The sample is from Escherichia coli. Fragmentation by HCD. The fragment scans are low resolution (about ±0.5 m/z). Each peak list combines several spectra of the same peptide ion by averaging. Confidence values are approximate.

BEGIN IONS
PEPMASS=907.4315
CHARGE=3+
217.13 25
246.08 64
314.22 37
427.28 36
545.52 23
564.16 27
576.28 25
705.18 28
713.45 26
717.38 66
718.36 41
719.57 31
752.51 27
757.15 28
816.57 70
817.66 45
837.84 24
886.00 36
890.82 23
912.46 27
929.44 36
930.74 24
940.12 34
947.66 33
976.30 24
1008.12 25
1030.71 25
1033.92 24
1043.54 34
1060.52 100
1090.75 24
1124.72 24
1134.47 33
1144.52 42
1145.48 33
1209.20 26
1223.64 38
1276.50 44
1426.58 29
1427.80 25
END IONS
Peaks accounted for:
  246.08 y2
  717.38 y7
  929.44 y9
  1043.54 y10
  1144.52 y11
  1426.58 y15
  757.15 y16^2
  837.84 y17^2
  976.30 b9
  912.46 y9-NH3
  1276.50 b12-H2O
  816.57 y24^3 or y8
  1145.48 y11 isotope
Possible peptides: {"TDGKPAVC[+57.0215]M[+15.9949]AC[+57.0215]SGPGATNLVTAIADAR": "99%"}
Mods: carbamidomethylation on C8, oxidation on M9 and carbamidomethylation on C11
Backbone bonds with an ion: 9 of 26
Source protein: Acetolactate synthase isozyme 1 large subunit (ilvB, P08142)
Species: Escherichia coli
Order not fixed by the main ion series: T1-M9, G13-A16, L19-V20, T21-D25, A26-R27